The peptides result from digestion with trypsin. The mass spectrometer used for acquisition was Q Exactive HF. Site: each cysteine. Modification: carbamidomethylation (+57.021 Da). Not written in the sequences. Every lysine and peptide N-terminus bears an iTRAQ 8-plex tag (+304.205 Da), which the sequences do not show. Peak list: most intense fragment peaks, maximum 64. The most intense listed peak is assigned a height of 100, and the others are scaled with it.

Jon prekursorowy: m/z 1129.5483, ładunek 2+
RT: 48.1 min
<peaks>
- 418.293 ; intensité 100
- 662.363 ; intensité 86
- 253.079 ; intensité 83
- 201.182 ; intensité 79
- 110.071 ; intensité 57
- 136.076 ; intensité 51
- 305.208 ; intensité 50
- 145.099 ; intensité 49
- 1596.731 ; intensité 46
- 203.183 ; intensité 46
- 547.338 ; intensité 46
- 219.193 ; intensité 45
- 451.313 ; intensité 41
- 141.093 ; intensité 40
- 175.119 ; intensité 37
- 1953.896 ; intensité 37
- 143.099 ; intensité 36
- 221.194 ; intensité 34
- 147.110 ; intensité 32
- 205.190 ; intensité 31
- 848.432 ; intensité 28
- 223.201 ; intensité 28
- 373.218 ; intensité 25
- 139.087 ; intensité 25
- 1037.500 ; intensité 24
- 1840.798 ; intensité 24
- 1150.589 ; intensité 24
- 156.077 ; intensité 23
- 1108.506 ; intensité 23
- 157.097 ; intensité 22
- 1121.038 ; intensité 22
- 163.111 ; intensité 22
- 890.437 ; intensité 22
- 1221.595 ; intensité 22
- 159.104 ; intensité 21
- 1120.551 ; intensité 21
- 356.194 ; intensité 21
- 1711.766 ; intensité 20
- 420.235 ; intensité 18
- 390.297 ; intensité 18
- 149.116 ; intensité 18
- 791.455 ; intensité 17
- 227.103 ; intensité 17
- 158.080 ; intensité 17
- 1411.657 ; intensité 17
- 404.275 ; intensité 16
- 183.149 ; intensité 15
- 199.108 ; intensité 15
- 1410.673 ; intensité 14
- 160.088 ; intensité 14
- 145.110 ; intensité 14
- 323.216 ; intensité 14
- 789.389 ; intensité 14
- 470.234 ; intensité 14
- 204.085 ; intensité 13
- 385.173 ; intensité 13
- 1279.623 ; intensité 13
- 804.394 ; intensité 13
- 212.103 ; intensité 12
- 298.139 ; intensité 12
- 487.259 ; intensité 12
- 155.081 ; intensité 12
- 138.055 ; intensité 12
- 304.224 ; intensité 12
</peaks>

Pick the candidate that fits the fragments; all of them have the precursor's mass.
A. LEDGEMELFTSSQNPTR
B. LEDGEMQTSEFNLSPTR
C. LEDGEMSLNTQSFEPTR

A: LEDGEMELFTSSQNPTR.

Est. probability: 0.99
Peak labels:
m/z 175.119: y1
m/z 356.194: y3-17
m/z 373.218: y3
m/z 390.297: a1
m/z 418.293: b1
m/z 470.234: y4-17
m/z 487.259: y4
m/z 547.338: b2
m/z 662.363: b3
m/z 789.389: y7
m/z 848.432: b5
m/z 890.437: y8
m/z 1037.500: y9
m/z 1108.506: b7
m/z 1120.551: parent-18(2+)
m/z 1121.038: parent-17(2+)
m/z 1150.589: y10
m/z 1221.595: b8
m/z 1279.623: y11
m/z 1410.673: y12
m/z 1596.731: y14
m/z 1711.766: y15
m/z 1840.798: y16